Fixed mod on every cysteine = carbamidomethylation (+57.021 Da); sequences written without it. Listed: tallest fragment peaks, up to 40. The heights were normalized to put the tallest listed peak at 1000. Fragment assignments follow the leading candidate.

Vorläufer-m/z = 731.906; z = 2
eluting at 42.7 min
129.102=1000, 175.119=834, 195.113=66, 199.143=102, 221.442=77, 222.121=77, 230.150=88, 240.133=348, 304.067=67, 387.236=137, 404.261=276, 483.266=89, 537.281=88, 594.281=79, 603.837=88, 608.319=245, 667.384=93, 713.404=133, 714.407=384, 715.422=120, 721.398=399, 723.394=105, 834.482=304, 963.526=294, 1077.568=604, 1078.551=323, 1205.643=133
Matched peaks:
  175.119 y1
  230.150 a2
  240.133 b2-H2O
  537.281 y4
  608.319 y5
  667.384 y11++
  721.398 y6
  723.394 precursor-NH3++
  834.482 y7
  963.526 y8
  1077.568 y9
Plausible peptides:
1) EKKNEIIAQYAR (confidence 0.99)
Modifications: none | Chemical formula: C64H107N19O20 | Explained intensity: 52% | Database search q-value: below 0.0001 | Protein match: Small ribosomal subunit protein uS15 (rpsO, Q97PI9) | Order not shown by the fragments: Q9-A11

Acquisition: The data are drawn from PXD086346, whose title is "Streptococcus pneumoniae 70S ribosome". Species sampled: Streptococcus pneumoniae TIGR4. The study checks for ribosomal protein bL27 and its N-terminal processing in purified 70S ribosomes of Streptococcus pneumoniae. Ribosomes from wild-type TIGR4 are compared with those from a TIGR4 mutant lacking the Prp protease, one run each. Sample conditions: strain: TIGR4; material: purified 70S ribosome; genotype: wild type; extract: in-gel trypsin digest, three gel slices. Proteins were digested with trypsin. Measurements were performed with Q Exactive HF as the instrument.